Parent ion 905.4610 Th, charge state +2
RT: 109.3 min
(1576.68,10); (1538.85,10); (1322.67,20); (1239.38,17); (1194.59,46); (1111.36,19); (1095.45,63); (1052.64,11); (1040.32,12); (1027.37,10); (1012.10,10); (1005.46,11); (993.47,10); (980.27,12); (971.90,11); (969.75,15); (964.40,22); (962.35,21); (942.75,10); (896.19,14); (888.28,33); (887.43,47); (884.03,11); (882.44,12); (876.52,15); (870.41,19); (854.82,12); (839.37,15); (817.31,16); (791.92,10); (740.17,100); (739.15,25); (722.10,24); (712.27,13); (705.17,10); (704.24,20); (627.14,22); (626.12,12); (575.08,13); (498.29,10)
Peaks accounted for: 575.08: y5, 704.24: y6 +E, 817.31: y7 +L, 980.27: y8 +Y, 1095.45: y9 +D, 1194.59: y10 +V, 1322.67: y11 +Q, 1538.85: y13 +SE, 993.47: b9, 1576.68: b14, 962.35: y8-18, 896.19: prec-18(2+), 705.17: y6 iso1
Candidate peptides:
1) LSASEQVDYLEELVSK	99%
Modifications: none; Chemical formula: C79H128N18O30; Calculated monoisotopic mass: 1808.9044 Da; Matched intensity: 33%; Cleavages seen: 9 of 15; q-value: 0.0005; Stretches of unproven order: L1-A3, S4-E5, E12-V14, S15-K16

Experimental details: Digestion was done with trypsin. Fragmentation was carried out by CID, with Orbitrap Fusion Lumos as the instrument. Fragment tolerance: 0.5 m/z.